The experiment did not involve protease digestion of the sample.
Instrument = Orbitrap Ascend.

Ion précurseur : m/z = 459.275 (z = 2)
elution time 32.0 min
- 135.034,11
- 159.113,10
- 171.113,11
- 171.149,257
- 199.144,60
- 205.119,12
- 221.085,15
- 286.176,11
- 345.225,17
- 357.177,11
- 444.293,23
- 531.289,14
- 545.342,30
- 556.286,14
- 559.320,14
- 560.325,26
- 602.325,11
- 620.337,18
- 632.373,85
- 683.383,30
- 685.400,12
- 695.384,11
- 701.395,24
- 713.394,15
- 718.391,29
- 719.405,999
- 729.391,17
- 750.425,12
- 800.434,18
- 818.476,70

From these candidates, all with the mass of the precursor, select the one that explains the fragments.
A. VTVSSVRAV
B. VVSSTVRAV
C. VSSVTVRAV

B, peptide VVSSTVRAV. Count of matched b and y ions: 3 for A, 8 for B and 4 for C.

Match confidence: secure
Fragment ions:
171.113 → y2-H2O
171.149 → a2
199.144 → b2
286.176 → b3
345.225 → y3
444.293 → y4
545.342 → y5
632.373 → y6
701.395 → y7-H2O
719.405 → y7
818.476 → y8